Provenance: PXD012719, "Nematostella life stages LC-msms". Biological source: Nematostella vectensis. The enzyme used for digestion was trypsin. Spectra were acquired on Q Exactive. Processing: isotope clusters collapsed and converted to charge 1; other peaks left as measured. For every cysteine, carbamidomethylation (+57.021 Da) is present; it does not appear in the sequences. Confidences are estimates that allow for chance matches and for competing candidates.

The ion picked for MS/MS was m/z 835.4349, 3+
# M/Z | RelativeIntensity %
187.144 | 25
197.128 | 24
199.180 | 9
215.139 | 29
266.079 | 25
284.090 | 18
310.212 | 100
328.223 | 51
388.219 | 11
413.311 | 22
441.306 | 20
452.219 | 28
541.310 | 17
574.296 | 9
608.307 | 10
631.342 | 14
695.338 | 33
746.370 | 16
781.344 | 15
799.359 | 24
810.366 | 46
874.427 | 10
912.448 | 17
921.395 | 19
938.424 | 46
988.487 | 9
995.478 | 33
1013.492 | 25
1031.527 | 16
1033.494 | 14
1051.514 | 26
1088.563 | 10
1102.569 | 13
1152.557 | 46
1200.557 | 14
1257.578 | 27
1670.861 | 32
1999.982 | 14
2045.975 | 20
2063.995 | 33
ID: ITLIPNKEENSLTIQDSGVGM(ox)TK, 90%
Mods: oxidation on M21 | Calculated mass: 2503.2840 Da | Mass error: -0.4 ppm | Share of listed intensity explained: 69% | Order taken from the database: I1-T2, P5-L12, G18-V19, G20-K23
Peak labels: b3-18 = 310.212, b3 = 328.223, y8 = 810.366, y9 = 938.424, y11 = 1152.557, y19 = 2063.995, y7 = 695.338, b2 = 215.139, y4 = 452.219, y10 = 1051.514, a2 = 187.144, b2-18 = 197.128, a4 = 413.311, b4 = 441.306, y19-18 = 2045.975, y9-17 = 921.395, y8-64 = 746.370, y19-64 = 1999.982, y7-64 = 631.342, y10-18 = 1033.494, y4-64 = 388.219, y6 = 608.307, y9-64 = 874.427, y11-64 = 1088.563